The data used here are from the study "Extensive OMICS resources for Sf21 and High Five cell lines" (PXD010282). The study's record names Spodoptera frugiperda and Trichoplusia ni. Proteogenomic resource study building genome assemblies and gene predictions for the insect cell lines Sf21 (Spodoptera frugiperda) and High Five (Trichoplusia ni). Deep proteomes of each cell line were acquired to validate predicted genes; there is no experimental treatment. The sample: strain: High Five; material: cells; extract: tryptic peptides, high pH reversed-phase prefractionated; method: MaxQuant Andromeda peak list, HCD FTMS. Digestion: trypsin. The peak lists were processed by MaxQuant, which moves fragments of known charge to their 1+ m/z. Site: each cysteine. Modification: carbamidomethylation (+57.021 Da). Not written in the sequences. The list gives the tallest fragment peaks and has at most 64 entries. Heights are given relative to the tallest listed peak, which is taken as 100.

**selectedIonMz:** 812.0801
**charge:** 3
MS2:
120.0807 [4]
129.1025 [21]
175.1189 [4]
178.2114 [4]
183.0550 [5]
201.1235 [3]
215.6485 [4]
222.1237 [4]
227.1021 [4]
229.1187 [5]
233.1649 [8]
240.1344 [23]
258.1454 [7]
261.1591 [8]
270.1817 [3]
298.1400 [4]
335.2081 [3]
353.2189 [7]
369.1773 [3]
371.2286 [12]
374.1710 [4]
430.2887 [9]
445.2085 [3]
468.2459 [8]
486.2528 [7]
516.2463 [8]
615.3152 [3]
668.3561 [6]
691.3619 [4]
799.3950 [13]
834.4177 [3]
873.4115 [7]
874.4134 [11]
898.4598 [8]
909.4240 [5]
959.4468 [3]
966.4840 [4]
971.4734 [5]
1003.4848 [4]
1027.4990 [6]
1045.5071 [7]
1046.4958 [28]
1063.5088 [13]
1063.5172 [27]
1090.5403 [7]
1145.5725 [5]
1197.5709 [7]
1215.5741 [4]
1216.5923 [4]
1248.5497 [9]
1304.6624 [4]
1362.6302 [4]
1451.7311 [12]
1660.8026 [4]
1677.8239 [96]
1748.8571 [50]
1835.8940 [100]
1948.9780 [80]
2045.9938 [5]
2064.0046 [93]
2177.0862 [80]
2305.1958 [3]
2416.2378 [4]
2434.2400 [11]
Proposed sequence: EKLDLSAPEFAAVPYEEDRVR
Conf.: 99%
Not ruled out: none in contention
Calculated monoisotopic mass: 2433.2176 Da | Intensity explained: 80% | Backbone bonds with an ion: 12 of 20 | From protein: Pre-mRNA-processing factor 40 homolog A isoform X1 (LOC113497376, A0A7E5VX70) | Species: Trichoplusia ni | Precursor neutral mass: 2433.218 Da | Residues the ladder does not order: P8-E9, A11-V13, P14-D18, R19-V20
Ions assigned:
| m/z | ion |
|---|---|
| 120.0807 | imm(F) |
| 175.1189 | y1 |
| 201.1235 | int. LS |
| 215.6485 | y3^2 |
| 227.1021 | int. PE |
| 229.1187 | int. LD |
| 240.1344 | b2-18 |
| 258.1454 | b2 |
| 298.1400 | int. APE |
| 353.2189 | b3-18 |
| 371.2286 | b3 |
| 374.1710 | int. PEF |
| 430.2887 | y3 |
| 445.2085 | int. APEF |
| 468.2459 | b4-18 |
| 486.2528 | b4 |
| 516.2463 | int. PEFAA |
| 615.3152 | int. PEFAAV |
| 668.3561 | b6-18 |
| 966.4840 | b9-17 |
| 1045.5071 | y8-18 |
| 1046.4958 | y8-17 |
| 1063.5172 | y8 |
| 1216.5923 | y10-17 |
| 1304.6624 | y11 |
| 1451.7311 | y12 |
| 1660.8026 | y14-17 |
| 1677.8239 | y14 |
| 1748.8571 | y15 |
| 1835.8940 | y16 |
| 1948.9780 | y17 |
| 2045.9938 | y18-18 |
| 2064.0046 | y18 |
| 2177.0862 | y19 |
| 2305.1958 | y20 |
| 2434.2400 | parent |